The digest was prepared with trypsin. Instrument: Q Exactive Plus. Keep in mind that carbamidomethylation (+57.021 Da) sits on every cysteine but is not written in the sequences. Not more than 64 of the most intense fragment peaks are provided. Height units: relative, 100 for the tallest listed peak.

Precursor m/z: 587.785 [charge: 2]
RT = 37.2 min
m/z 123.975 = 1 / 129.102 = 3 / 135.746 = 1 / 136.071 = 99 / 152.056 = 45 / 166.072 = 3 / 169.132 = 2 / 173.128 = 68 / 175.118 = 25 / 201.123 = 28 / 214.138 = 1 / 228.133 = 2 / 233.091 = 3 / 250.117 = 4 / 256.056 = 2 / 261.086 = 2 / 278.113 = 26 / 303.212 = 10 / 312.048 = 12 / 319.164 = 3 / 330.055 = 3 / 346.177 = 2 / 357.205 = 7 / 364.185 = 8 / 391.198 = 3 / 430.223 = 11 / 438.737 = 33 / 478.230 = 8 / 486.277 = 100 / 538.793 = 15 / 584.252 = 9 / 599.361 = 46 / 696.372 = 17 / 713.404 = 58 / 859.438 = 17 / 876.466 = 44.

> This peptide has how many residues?
Its length is 10 residues.

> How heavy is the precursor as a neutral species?
It is 1173.555 Da, since (m/z − 1.00728) × 2 gives that value.

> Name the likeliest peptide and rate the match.
1) SLYNLGGS(+79.97)KR - 99%

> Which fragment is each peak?
173.128  a2+
175.118  y1+
201.123  b2+
228.133  internal NL
250.117  internal YN-CO
278.113  internal YN
303.212  y2+
346.177  b3-H2O+
357.205  y7-H3PO4++
364.185  b3+
391.198  internal LYN
438.737  y8-H3PO4++
478.230  b4+
486.277  y5-H3PO4+
538.793  precursor-H3PO4++
584.252  y5+
599.361  y6-H3PO4+
713.404  y7-H3PO4+
876.466  y8-H3PO4+

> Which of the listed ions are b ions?
b2, b3 and b4.